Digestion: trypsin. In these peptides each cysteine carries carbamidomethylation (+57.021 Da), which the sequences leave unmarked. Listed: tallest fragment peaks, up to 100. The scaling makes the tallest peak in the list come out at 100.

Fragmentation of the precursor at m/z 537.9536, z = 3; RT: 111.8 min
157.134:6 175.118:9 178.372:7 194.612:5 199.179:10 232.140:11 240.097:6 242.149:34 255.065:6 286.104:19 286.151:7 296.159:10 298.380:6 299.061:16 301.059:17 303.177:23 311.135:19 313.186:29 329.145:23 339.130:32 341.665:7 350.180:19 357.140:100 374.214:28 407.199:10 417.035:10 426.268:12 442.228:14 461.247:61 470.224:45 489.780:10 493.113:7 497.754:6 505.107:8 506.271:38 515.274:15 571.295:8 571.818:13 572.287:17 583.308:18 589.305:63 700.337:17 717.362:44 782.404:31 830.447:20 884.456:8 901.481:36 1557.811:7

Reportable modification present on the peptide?
The answer is yes: cyclisation to pyroglutamate on the N-terminus.

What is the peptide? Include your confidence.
{"(pyro)-QSSALLQALQQSAAGR": 0.99}

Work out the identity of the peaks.
175.12 (y1) | 232.14 (y2) | 242.15 (internal LQ) | 286.10 (b3) | 286.15 (y3-NH3) | 303.18 (y3) | 313.19 (internal LQA) | 329.15 (a4) | 339.13 (b4-H2O) | 350.18 (y7-H2O²⁺) | 357.14 (b4) | 374.21 (y4) | 426.27 (internal ALLQ) | 442.23 (a5) | 461.25 (y5) | 470.22 (b5) | 506.27 (y10-H2O²⁺) | 515.27 (y10²⁺) | 571.30 (y6-H2O) | 571.82 (y11²⁺) | 583.31 (b6) | 589.31 (y6) | 700.34 (y7-NH3) | 717.36 (y7) | 782.40 (b8) | 830.45 (y8) | 884.46 (y9-NH3) | 901.48 (y9)

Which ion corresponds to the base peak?
m/z 357.140 = b4; the first 4 residues (QSSA), charge 1+.

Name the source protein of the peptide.
Protein TPLATE (TPLATE, F4J8D3), residues 20 to 35; the same sequence is also encoded elsewhere (other genes: 1).